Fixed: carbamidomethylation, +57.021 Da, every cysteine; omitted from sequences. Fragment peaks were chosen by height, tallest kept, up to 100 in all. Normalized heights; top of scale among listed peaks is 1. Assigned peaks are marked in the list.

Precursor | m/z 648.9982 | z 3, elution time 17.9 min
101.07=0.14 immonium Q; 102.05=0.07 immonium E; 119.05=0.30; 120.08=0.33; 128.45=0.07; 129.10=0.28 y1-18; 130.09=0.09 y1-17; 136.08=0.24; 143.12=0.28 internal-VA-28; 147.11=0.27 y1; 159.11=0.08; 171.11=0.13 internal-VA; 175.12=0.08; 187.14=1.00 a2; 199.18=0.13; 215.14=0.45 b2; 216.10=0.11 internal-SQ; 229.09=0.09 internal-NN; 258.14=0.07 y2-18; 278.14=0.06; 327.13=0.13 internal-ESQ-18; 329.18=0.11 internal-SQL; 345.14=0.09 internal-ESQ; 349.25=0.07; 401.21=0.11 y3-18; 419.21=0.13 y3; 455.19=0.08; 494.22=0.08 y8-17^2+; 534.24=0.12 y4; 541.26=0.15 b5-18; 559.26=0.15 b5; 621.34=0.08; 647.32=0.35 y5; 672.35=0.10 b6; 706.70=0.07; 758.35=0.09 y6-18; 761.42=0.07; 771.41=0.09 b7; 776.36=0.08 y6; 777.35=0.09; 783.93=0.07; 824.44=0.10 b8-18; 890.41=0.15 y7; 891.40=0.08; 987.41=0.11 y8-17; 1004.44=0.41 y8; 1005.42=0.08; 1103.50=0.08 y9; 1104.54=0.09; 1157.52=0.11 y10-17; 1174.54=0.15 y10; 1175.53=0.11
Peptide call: TLESQLVAVNNELDE(me)EK
Match confidence: 0.75
Alternative assignments: TLESQLVAVNNELDEE(me)K (0.10)
Too few site-determining ions to place the modification firmly.
Observed mass: 1943.973 Da

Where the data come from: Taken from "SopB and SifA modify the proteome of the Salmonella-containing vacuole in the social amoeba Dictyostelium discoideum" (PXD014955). The study covers Dictyostelium discoideum and Salmonella enterica subsp. enterica serovar Typhimurium str. 14028S. Sample details: fraction: gel slice 2. Protease: trypsin. The instrument was Q Exactive, and the fragmentation method was HCD.